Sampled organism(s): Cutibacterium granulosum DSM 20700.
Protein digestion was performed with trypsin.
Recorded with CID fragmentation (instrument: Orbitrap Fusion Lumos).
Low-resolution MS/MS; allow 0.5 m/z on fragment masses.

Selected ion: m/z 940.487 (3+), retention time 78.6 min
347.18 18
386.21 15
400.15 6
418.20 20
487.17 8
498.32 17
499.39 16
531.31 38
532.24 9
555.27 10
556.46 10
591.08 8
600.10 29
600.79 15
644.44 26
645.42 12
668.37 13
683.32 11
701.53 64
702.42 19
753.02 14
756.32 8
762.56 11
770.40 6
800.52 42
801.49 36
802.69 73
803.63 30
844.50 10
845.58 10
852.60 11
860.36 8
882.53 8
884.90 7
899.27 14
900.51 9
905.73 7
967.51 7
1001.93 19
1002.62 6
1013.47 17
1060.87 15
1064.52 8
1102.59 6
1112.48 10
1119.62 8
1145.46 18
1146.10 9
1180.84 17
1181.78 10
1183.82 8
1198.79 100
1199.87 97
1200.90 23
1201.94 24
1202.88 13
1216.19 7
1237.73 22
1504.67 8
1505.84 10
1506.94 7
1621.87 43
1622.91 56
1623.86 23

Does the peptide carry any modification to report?
No, nothing to report.

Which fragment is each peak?
y12	1198.79
b15-H2O^2+	802.69
y7	701.53
b15	1621.87
y8	800.52
y5	531.31
y12^2+	600.10
y6	644.44
b23^2+	1201.94
y4	418.20
y7 13C	702.42
y3	347.18
b22^2+	1145.46
b4	386.21
b14-H2O^2+	753.02
y6 13C	645.42
b8	844.50
y5 13C	532.24
y9-NH3	882.53
b10	1064.52
b14-H2O	1504.67
b5	487.17
y15^2+	756.32
y4-H2O	400.15

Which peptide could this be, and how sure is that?
AQGETPFLGYDELTVPTTVVGIIADGR (prob. 99%)

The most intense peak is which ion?
m/z 1198.79 is due to y12, that is, the last 12 residues (PTTVVGIIADGR), charge 1+.

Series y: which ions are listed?
y3, y4, y5, y6, y7, y8, y12 and y15.

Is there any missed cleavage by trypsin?
No missed sites.